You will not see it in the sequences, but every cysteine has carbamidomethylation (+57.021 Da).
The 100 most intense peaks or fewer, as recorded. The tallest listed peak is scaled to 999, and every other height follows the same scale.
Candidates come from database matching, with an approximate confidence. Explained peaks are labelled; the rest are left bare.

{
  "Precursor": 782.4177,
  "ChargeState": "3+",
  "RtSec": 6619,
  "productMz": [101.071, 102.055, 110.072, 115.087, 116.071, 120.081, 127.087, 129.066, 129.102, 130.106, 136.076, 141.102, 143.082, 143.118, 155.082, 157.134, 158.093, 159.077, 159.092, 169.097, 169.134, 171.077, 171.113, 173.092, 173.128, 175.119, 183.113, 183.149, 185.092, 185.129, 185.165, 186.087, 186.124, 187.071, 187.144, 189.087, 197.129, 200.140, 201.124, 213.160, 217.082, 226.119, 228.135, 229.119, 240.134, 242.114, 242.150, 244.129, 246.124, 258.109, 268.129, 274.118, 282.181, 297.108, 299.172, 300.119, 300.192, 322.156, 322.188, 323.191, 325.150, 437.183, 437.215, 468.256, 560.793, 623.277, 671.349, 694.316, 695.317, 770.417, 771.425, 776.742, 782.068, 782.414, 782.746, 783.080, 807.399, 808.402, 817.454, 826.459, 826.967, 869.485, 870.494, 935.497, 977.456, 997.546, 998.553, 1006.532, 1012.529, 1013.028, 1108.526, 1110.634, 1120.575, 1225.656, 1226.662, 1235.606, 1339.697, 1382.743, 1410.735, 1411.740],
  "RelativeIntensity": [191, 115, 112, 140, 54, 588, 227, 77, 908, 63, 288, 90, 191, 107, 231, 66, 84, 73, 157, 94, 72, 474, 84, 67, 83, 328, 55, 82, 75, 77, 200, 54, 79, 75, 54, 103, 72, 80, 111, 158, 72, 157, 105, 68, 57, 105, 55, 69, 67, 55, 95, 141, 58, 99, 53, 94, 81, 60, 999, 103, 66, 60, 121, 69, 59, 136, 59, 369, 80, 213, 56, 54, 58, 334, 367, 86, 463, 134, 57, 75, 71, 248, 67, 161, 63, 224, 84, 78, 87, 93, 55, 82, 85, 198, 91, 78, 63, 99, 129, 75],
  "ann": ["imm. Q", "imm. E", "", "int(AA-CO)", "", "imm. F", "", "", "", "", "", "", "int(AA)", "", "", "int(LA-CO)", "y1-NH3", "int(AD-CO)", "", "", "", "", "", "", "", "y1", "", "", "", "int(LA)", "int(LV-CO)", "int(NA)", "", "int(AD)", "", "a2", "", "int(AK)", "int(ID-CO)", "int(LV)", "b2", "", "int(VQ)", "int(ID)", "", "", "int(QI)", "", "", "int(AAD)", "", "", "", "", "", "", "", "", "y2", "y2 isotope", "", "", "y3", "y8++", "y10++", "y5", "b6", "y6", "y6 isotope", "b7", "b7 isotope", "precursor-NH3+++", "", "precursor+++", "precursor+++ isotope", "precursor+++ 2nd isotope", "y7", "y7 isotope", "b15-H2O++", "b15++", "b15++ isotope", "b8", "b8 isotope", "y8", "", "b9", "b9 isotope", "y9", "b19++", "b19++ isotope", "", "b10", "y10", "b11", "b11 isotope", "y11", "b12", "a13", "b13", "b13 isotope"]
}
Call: SENARLVVQIDNAKLAADDFR (probable, 90%)
PTMs: none | Error: +7.6 ppm | Bonds covered: 15 of 20 | Measured neutral mass: 2344.231 Da

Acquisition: Taxonomy: Homo sapiens. Archaeological human dental calculus was analysed by shotgun proteomics to detect the milk whey protein beta-lactoglobulin as a direct, species-specific biomarker of dairy consumption. Individuals from many historic populations spanning the Bronze Age to the 19th century were surveyed. This dataset holds the Q Exactive runs of calculus extracts together with extraction and instrument blanks. The proteins underwent trypsin digestion. Fragmentation = HCD.